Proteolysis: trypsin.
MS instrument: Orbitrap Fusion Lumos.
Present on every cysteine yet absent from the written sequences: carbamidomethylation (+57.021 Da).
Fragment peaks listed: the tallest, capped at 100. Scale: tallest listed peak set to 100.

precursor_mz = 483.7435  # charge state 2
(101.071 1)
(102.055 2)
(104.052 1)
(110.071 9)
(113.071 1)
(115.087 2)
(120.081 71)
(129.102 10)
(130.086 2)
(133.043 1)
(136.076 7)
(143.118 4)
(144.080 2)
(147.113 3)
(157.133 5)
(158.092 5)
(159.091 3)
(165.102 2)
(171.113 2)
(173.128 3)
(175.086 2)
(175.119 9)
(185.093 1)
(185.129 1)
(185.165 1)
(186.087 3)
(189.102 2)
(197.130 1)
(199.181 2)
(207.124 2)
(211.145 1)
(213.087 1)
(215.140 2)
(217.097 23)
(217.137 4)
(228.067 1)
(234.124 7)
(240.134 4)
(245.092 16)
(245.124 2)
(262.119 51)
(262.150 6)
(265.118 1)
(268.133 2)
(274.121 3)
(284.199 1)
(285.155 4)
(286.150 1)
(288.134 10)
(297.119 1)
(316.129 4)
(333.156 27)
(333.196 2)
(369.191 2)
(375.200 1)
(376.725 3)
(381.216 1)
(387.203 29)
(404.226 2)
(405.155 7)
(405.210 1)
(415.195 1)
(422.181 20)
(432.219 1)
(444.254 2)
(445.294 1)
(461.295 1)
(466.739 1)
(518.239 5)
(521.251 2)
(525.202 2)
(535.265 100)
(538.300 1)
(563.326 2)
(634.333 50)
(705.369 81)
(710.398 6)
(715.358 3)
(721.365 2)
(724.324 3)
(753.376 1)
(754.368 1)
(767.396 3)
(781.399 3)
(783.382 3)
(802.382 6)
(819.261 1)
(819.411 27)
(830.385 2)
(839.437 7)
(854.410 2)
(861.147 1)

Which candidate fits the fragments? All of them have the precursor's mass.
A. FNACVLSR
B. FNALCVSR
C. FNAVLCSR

C fits best. Totals of matched b and y ions: 7 for A, 8 for B and 11 for C.

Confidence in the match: 0.99
Fragment ions:
ion	m/z
y1	175.119
y2	262.150
y3	422.181
y4	535.265
y4^2	268.133
y5	634.333
y6	705.369
y7	819.411
b2	262.119
b3	333.156
b4	432.219
y1-NH3	158.092
y2-NH3	245.124
y3-NH3	405.155
y4-NH3	518.239
y7-NH3	802.382
b2-NH3	245.092
b3-NH3	316.129
b4-NH3	415.195
a2	234.124
a4	404.226
int. AV-CO	143.118
int. AV	171.113
int. NA	186.087
int. LC	274.121
int. AVL	284.199
int. NAV	285.155
imm(F)	120.081
imm(C(cam))	133.043